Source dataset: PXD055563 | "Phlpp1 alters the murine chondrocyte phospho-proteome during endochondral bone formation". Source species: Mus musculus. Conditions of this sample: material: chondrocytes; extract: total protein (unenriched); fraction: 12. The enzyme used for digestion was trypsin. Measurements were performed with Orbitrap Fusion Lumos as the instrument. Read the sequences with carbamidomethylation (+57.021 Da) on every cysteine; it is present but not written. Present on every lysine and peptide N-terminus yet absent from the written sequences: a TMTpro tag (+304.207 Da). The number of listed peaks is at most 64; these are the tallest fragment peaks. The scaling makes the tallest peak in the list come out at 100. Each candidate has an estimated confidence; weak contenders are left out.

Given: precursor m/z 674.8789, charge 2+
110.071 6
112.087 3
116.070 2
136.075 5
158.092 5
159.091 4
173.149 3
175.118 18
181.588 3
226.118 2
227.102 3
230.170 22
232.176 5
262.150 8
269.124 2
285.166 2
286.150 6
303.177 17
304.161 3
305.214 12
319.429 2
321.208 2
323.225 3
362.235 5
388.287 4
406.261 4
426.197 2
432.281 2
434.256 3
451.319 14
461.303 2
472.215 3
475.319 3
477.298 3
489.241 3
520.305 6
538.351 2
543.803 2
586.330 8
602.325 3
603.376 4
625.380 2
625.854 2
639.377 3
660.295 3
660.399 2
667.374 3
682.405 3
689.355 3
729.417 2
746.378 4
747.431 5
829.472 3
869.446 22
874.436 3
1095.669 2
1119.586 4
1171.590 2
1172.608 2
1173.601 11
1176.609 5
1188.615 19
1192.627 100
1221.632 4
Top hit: GLQGSLGEQR, near certain, 99%
Modified residues: only the fixed ones; Chemical formula: C50[13C]7H98N16[15N]2O19; Theoretical neutral mass: 1347.7431 Da; Cleavages seen: 8 of 9; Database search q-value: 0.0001; Residues whose order the peaks leave open: G7-E8
Annotation: 112.087 Imm-R-NH3; 158.092 y1-NH3; 175.118 y1; 285.166 y2-H2O; 286.150 y2-NH3; 303.177 y2; 305.214 tag ion; 362.235 b1; 472.215 y4-NH3; 475.319 b2; 489.241 y4; 602.325 y5; 603.376 b3; 660.399 b4; 689.355 y6; 729.417 b5-H2O; 746.378 y7; 747.431 b5; 874.436 y8